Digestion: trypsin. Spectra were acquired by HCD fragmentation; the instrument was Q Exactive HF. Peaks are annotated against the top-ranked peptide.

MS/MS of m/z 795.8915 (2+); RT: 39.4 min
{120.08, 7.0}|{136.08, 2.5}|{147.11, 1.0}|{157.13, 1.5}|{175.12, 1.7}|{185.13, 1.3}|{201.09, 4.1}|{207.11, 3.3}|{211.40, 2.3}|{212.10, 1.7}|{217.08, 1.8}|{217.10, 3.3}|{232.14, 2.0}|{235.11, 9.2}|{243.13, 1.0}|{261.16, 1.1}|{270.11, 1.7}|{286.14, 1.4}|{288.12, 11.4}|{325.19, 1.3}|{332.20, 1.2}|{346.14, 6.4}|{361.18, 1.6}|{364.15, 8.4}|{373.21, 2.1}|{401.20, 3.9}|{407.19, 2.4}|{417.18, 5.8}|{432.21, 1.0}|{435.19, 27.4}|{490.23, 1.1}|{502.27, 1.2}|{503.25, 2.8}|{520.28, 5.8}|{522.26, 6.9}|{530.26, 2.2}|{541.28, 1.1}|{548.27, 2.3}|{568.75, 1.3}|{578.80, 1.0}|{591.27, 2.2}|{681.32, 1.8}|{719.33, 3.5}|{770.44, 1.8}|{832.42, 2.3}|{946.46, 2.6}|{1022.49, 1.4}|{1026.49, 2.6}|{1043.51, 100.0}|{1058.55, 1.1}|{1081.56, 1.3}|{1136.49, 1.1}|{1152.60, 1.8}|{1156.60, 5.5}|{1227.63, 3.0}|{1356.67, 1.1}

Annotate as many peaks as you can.
175.12 y1+ +R; 232.14 y2+ +G; 361.18 y3+ +E; 490.23 y4+ +E; 591.27 y5+ +T; 719.33 y6+ +Q; 832.42 y7+ +I; 946.46 y8+ +N; 1043.51 y9+ +P; 522.26 y9++; 1156.60 y10+ +I; 578.80 y10++; 1227.63 y11+ +A; 1356.67 y12+ +E; 235.11 b2+ +FS; 364.15 b3+ +E; 435.19 b4+ +A; 548.27 b5+ +I; 1026.49 y9-NH3+; 217.10 b2-H2O+; 346.14 b3-H2O+; 417.18 b4-H2O+; 530.26 b5-H2O+; 207.11 a2+; 407.19 a4+; 520.28 a5+; 157.13 internal AI-CO; 185.13 internal AI; 201.09 internal EA; 212.10 internal PN; 217.08 internal SE; 270.11 internal SEA-H2O; 288.12 internal SEA; 325.19 internal IPN; 401.20 internal SEAI; 120.08 Imm-F

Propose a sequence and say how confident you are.
FSEAIPNIQTEEGR
Estimated probability: 99%
Lower-ranked matches: n/a

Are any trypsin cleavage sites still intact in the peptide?
None.

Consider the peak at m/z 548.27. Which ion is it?
The m/z 548.27 peak is b5+, meaning the first 5 residues (FSEAI), charge 1+.